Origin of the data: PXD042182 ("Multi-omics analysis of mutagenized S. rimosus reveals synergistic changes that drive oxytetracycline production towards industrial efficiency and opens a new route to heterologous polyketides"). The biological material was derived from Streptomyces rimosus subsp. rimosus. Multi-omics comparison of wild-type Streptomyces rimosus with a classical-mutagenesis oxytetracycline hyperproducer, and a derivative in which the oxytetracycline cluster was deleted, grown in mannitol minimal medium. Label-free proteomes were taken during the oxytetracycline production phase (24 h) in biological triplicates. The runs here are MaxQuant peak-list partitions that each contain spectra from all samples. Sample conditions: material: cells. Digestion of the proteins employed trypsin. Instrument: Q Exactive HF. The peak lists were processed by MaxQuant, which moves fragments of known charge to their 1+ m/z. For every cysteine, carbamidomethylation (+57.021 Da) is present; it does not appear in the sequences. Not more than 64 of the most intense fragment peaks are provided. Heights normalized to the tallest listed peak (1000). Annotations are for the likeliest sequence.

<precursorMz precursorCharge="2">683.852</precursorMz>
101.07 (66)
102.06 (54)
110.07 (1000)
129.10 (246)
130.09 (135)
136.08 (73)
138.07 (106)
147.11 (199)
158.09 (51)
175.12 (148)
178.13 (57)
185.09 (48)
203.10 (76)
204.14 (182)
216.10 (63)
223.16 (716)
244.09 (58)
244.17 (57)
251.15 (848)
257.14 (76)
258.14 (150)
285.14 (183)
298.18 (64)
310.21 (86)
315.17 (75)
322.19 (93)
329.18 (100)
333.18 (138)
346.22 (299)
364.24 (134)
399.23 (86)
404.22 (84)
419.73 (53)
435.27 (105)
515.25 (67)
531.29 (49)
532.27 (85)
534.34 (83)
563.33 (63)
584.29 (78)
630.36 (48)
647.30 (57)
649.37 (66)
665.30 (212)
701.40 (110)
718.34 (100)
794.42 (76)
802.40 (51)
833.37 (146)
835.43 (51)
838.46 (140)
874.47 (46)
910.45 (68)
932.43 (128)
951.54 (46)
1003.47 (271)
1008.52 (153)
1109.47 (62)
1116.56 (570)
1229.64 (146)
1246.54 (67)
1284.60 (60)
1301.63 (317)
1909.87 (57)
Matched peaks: y1 +K 147.11 | y2 +G 204.14 | y3 +E 333.18 | y4 +A 404.22 | y5 +Q 532.27 | y6 +D 647.30 | y7 +A 718.34 | y8 +D 833.37 | y9 +V 932.43 | y10 +A 1003.47 | y11 +L 1116.56 | y12 +L 1229.64 | b2 +HL 251.15 | b3 +L 364.24 | b4 +A 435.27 | b5 +V 534.34 | b6 +D 649.37 | b8 +AD 835.43 | y1-18 129.10 | y1-17 130.09 | y3-18 315.17 | y5-17 515.25 | b3-18 346.22 | a2 223.16 | int(DQ-28) 216.10 | int(DQ) 244.09 | int(LAVD) 399.23 | immonium Q 101.07 | immonium E 102.06 | immonium H 110.07
Plausible peptides: {"HLLAVDADQAEGK": "99%"}
Theoretical neutral mass: 1365.6888 Da; Share of listed intensity explained: 67%; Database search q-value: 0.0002; Source protein: DSBA-like thioredoxin domain protein (SRIMR7_34085, A0ABY3ZBN0); Location: 120-132; Residues the ladder does not order: none